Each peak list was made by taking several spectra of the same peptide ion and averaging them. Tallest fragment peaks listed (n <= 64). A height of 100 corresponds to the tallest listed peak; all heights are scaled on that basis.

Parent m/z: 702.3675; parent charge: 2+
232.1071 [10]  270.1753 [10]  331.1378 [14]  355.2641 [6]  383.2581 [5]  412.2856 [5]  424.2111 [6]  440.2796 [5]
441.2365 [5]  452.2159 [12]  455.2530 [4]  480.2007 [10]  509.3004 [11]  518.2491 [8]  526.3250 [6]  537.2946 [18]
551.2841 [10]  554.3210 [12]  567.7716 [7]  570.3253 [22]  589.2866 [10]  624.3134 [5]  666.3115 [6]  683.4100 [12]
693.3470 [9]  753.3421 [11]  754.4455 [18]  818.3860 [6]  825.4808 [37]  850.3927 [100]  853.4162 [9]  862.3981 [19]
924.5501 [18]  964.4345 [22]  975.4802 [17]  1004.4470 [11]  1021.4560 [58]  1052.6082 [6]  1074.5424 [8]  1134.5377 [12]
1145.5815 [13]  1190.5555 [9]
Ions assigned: 452.2159 is y4, 551.2841 is y5 +V, 666.3115 is y6 +D, 753.3421 is y7 +S, 850.3927 is y8 +P, 964.4345 is y9 +N, 1021.4560 is y10 +G, 1134.5377 is y11 +L, 567.7716 is y11 2+, 624.3134 is y12 2+ +L, 270.1753 is b3 +VGL, 383.2581 is b4 +L, 440.2796 is b5 +G, 554.3210 is b6 +N, 537.2946 is b6-NH3, 355.2641 is a4, 412.2856 is a5, 526.3250 is a6, 693.3470 is precursor-H2O 2+
Ranking:
#1 VGLLGNPSDVYGGR (confidence 99%)
Monoisotopic mass: 1402.7205 Da; Matched intensity: 53%; Cleavages seen: 9 of 13

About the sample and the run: Derived from Zea mays. Which fragmentation method? CID.